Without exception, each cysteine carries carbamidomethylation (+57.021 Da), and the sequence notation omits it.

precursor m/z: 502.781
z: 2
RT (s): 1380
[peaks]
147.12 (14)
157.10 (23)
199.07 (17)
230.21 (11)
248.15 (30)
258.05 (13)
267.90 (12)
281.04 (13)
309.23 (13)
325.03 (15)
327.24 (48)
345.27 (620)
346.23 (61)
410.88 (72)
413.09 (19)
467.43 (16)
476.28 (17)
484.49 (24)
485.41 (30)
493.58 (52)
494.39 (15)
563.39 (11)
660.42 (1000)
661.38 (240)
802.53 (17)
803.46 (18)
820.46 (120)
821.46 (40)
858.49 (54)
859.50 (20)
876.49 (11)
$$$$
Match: AIGFRDPTK (0.99)
PTMs: none
Formula: C45H73N13O13
Matched intensity: 86%
Taxon: Mycobacterium tuberculosis
Observed mass: 1003.547 Da
Order not shown by the fragments: A1-I2, G3-D6
Annotated peaks: 147.12 -> y1 | 157.10 -> a2 | 248.15 -> y2 | 327.24 -> y3-H2O | 345.27 -> y3 | 410.88 -> y7 2+ | 660.42 -> b6 | 661.38 -> b6 13C | 820.46 -> y7 | 821.46 -> y7 13C | 858.49 -> b8 | 859.50 -> b8 13C

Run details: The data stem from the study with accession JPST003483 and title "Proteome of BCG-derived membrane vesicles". The sample comes from Mycobacterium tuberculosis variant bovis BCG. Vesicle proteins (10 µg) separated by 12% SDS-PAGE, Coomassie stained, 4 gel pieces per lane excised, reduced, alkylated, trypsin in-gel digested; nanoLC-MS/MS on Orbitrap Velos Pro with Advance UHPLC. Protein digestion was performed with trypsin. Instrument = LTQ Orbitrap Velos Pro. MS2 resolution: low (0.5 m/z tolerance).